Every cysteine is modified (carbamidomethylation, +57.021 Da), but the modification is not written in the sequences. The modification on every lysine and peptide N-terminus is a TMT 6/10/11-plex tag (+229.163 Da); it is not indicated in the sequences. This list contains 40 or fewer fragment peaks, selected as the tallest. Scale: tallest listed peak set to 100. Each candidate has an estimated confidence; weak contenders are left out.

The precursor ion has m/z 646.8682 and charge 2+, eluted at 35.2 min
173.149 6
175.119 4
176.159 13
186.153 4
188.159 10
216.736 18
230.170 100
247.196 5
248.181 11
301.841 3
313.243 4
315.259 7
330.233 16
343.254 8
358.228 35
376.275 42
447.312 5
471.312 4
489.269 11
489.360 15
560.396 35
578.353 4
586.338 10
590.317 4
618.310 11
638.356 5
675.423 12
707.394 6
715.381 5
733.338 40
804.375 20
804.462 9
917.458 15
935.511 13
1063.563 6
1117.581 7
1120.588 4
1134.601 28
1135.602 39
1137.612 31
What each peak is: 230.170 (tag ion), 330.233 (a1+), 358.228 (b1+), 376.275 (y1+), 489.269 (b2+), 489.360 (y2+), 560.396 (y3+), 590.317 (a3+), 618.310 (b3+), 638.356 (parent-NH3++), 675.423 (y4+), 733.338 (b4+), 804.375 (b5+), 804.462 (y5+), 917.458 (b6+), 935.511 (y6+)
Peptide candidates: {"QMEDALK": "99%"}
Modified residues: only the fixed ones; Monoisotopic mass: 1291.7212 Da; Error: +0.5 ppm; Bond coverage: 6 of 6; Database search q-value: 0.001

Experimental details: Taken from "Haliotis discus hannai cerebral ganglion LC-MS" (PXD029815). Sample: Haliotis discus hannai. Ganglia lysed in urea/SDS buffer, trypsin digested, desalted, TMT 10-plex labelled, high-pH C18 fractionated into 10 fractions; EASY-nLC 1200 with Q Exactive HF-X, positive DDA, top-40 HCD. Sample conditions: run type: fraction series; material: cerebral ganglion; time of day: 00:00 (group D) and 12:00 (group L) mixed in TMT set. The protein sample was treated with trypsin for digestion. Fragmented using HCD.